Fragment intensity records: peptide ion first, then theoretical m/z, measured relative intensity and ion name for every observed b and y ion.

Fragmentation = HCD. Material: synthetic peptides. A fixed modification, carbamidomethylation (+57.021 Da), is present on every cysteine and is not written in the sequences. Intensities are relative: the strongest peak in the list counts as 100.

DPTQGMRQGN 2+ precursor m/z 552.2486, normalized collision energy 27
[
662.304 -> 100 y6;
790.362 -> 47 y7;
494.735 -> 38 y9++;
314.135 -> 28 b3;
891.410 -> 27 y8;
486.222 -> 20 b9++;
442.193 -> 20 b4;
474.242 -> 19 y4;
213.087 -> 19 b2;
446.209 -> 17 y8++;
605.282 -> 16 y5;
133.061 -> 11 y1;
786.356 -> 7 b7;
630.255 -> 7 b6;
499.215 -> 6 b5;
318.141 -> 6 y3;
971.436 -> 6 b9;
395.685 -> 6 y7++;
190.082 -> 5 y2;
914.415 -> 4 b8;
457.711 -> 4 b8++;
393.682 -> 1 b7++
]

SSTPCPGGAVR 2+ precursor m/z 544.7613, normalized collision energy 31
[
556.320 -> 100 y6;
813.404 -> 81 y8;
407.205 -> 74 y8++;
457.729 -> 18 y9++;
716.351 -> 15 y7;
358.679 -> 13 y7++;
278.664 -> 5 y6++;
459.267 -> 4 y5;
175.071 -> 4 b2;
914.451 -> 3 y9;
175.119 -> 3 y1;
402.246 -> 1 y4;
276.119 -> 1 b3;
274.187 -> 1 y2;
345.224 -> 1 y3;
533.202 -> 1 b5
]

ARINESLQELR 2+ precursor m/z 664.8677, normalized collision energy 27
[
288.203 -> 100 y2;
1041.532 -> 83 b9;
745.420 -> 30 y6;
175.119 -> 30 y1;
1101.590 -> 27 y9;
1154.616 -> 22 b10;
584.315 -> 21 b5;
988.506 -> 14 y8;
784.431 -> 12 b7;
874.463 -> 9 y7;
228.146 -> 8 b2;
912.490 -> 8 b8;
521.270 -> 7 b9++;
545.304 -> 6 y4;
417.246 -> 4 y3;
658.388 -> 3 y5;
456.749 -> 3 b8++
]

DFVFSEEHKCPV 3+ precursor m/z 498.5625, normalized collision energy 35
[
215.139 -> 100 y2;
263.103 -> 52 b2;
566.758 -> 51 y9++;
493.224 -> 36 y8++;
118.086 -> 24 y1;
375.170 -> 18 y3;
616.292 -> 14 y10++;
640.324 -> 14 y5;
985.441 -> 13 y8;
503.265 -> 9 y4;
769.366 -> 7 y6;
449.708 -> 4 y7++;
898.409 -> 4 y7;
1132.509 -> 3 y9;
362.171 -> 3 b3;
320.665 -> 2 y5++
]

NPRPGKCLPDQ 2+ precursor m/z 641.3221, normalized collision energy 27
[
359.156 -> 100 y3;
923.488 -> 82 b8;
568.287 -> 82 b10++;
147.076 -> 29 y1;
368.204 -> 19 b3;
914.440 -> 17 y8;
584.301 -> 15 y10++;
462.248 -> 13 b8++;
650.373 -> 12 b6;
510.774 -> 10 b9++;
1135.568 -> 9 b10;
472.240 -> 9 y4;
535.774 -> 8 y9++;
262.103 -> 8 y2;
810.404 -> 5 b7;
522.278 -> 4 b5
]

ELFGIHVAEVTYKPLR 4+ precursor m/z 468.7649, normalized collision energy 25
[
494.952 -> 100 y13+++;
543.975 -> 84 y14+++;
438.251 -> 26 y11+++;
588.343 -> 15 y10++;
538.809 -> 12 y9++;
656.872 -> 10 y11++;
385.256 -> 8 y3;
475.945 -> 7 y12+++;
438.769 -> 5 y7++;
676.414 -> 3 y5;
243.134 -> 3 b2;
513.351 -> 3 y4;
680.351 -> 2 b12++;
581.670 -> 2 y15+++;
777.462 -> 2 y6;
503.290 -> 2 y8++;
175.119 -> 2 y1;
389.235 -> 2 y6++;
288.203 -> 1 y2;
741.925 -> 1 y13++;
338.711 -> 1 y5++;
713.414 -> 1 y12++;
193.132 -> 1 y3++;
1076.610 -> 1 y9
]